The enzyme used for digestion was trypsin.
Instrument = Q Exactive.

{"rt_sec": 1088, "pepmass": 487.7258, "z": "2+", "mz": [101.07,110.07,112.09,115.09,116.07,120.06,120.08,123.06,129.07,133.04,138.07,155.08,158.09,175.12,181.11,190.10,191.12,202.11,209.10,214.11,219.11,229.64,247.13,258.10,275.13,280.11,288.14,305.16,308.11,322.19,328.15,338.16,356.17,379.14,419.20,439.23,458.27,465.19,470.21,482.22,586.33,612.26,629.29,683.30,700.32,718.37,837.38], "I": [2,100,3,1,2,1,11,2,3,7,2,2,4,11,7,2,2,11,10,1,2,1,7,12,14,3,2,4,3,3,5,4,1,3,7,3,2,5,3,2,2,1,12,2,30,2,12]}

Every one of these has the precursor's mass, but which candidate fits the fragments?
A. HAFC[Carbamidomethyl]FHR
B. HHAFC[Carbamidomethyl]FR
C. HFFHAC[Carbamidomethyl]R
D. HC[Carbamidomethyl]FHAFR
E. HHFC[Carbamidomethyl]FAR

The peptide is HHAFC[Carbamidomethyl]FR (B).

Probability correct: 99%
Peak labels:
110.07,Imm-H
112.09,Imm-R-NH3
120.08,Imm-F
133.04,Imm-C(cam)
158.09,y1-NH3
175.12,y1
181.11,int HA-CO
191.12,int AF-CO
209.10,int HA
219.11,int AF
247.13,a2
275.13,b2
280.11,int FC[Carbamidomethyl]-CO
305.16,y2-NH3
308.11,int FC[Carbamidomethyl]
322.19,y2
328.15,b3-H2O
356.17,int HAF
379.14,int AFC[Carbamidomethyl]
419.20,y6^2
465.19,y3-NH3
482.22,y3
612.26,y4-NH3
629.29,y4
683.30,y5-NH3
700.32,y5
837.38,y6